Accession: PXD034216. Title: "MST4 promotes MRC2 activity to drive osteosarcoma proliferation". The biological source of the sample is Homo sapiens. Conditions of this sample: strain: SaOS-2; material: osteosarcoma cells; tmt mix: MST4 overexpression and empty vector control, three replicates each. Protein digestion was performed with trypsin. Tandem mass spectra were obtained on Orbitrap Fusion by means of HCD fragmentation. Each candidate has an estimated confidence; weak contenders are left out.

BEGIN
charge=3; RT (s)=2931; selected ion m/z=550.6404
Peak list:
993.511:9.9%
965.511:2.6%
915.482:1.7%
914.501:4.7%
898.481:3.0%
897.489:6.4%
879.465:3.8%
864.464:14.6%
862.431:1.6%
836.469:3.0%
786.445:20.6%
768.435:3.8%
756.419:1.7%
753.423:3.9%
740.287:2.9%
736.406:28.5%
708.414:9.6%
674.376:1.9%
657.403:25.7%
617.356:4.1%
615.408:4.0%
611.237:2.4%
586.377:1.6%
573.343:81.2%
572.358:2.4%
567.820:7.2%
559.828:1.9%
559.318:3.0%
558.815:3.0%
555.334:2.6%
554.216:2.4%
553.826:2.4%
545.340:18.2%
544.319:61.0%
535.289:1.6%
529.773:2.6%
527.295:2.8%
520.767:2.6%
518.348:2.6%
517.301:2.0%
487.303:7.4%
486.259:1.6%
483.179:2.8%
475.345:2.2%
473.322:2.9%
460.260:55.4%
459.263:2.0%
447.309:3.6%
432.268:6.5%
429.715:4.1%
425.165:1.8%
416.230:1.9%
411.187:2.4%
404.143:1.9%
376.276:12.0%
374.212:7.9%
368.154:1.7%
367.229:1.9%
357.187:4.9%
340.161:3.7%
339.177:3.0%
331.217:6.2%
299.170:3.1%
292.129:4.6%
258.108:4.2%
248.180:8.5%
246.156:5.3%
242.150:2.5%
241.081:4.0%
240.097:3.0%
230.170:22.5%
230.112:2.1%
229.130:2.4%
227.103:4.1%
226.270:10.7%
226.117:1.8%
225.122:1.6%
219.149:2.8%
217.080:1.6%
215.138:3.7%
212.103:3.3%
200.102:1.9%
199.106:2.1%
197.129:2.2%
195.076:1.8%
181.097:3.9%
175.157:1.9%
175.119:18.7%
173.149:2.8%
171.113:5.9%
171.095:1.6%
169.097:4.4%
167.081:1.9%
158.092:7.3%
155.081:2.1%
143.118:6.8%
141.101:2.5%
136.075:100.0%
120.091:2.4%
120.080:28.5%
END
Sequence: [TMT6plex]-TELYQELGLQAR
Reliability: 99%
Other possibilities: none found
Elemental formula: C70[13C]4H121N18[15N]O23
Theoretical neutral mass: 1648.8987 Da
Explained intensity: 69%
Bonds covered: 10 of 11
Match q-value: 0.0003
Protein: Magnesium transporter MRS2 homolog, mitochondrial (MRS2, Q9HD23)
Observed mass: 1648.899 Da
Identified fragments: 136.075 is Imm-Y | 573.343 is b3 | 544.319 is y5 | 460.260 is b2 | 736.406 is b4 | 657.403 is y6 | 230.170 is cleaved tag | 786.445 is y7 | 175.119 is y1 | 864.464 is b5 | 993.511 is b6 | 708.414 is a4 | 374.212 is y3 | 158.092 is y1-NH3 | 143.118 is int LG-CO | 432.268 is a2 | 331.217 is b1 | 171.113 is int LG | 246.156 is y2 | 357.187 is y3-NH3 | 914.501 is y8 | 292.129 is int YQ | 258.108 is int QE | 768.435 is y7-H2O | 299.170 is int GLQ | 836.469 is a5 | 240.097 is int QE-H2O | 527.295 is y5-NH3 | 555.334 is b3-H2O | 965.511 is a6 | 242.150 is int LQ | 229.130 is y2-NH3 | 230.112 is int QE-CO | 200.102 is int QA